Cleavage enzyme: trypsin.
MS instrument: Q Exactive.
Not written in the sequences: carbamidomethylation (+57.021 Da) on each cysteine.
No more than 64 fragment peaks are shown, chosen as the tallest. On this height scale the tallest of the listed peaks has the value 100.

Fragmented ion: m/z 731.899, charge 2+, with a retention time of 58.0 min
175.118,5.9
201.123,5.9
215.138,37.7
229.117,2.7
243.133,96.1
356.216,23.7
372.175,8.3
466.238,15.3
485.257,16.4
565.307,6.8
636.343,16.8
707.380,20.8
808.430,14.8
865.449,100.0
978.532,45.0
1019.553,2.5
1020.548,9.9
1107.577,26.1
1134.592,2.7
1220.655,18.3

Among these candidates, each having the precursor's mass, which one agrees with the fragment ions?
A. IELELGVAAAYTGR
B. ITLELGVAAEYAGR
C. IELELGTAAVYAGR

Best fit: C
For the b and y ions, the match counts are 9 for A, 3 for B and 13 for C.

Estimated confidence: confident, 99%
Assigned peaks:
y9: 865.45
b2: 243.13
y10: 978.53
a2: 215.14
y11: 1107.58
b3: 356.22
y7: 707.38
y12: 1220.66
y6: 636.34
b4: 485.26
y4: 466.24
y8: 808.43
ELE internal: 372.18
y5: 565.31
y1: 175.12